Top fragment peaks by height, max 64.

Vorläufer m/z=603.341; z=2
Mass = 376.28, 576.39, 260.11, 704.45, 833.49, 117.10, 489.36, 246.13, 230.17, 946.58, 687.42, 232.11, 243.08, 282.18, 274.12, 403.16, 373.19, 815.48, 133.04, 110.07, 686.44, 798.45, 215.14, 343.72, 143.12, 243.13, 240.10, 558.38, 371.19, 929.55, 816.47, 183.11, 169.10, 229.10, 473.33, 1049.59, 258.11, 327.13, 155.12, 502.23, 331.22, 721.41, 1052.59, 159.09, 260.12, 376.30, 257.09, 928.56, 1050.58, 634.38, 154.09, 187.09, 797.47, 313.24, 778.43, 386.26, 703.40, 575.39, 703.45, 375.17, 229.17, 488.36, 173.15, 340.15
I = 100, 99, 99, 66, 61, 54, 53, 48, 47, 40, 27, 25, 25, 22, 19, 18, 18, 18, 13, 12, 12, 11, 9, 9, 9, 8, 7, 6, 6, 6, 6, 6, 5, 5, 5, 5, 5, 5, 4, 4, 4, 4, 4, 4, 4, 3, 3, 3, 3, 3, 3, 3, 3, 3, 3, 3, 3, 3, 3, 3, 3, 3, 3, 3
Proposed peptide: VC(cam)LEQSLK(tmt)
Confidence: confident, 99%
Alternative assignments: -
Modified residues: carbamidomethylation on C2 and a TMT 6/10/11-plex tag on K8
Formula: C49[13C]4H93N12[15N]O16S
Theoretical neutral mass: 1204.6688 Da
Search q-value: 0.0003
Precursor neutral mass: 1204.667 Da
Interpreted peaks: imm(C(cam)) = 133.04, internal-LE-CO = 215.14, cleaved tag = 230.17, a2 = 232.11, internal-EQ-H2O = 240.10, internal-LE = 243.13, internal-C(cam)L-CO = 246.13, internal-EQ = 258.11, b2 = 260.11, internal-C(cam)L = 274.12, y4-H2O 2+ = 343.72, internal-LEQ = 371.19, b3 = 373.19, y1 = 376.28, internal-C(cam)LE = 403.16, y2 = 489.36, b4 = 502.23, y3-H2O = 558.38, y3 = 576.39, y4-H2O = 686.44, y4-NH3 = 687.42, y4 = 704.45, y5-H2O = 815.48, y5-NH3 = 816.47, y5 = 833.49, y6-H2O = 928.56, y6-NH3 = 929.55, y6 = 946.58

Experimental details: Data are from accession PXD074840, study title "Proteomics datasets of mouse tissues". The sample is from Mus musculus. Recorded for this sample: strain: C57BL/6N; sex: male and female mixed in TMT set. Protease: trypsin. Acquisition: HCD on Orbitrap Exploris 240.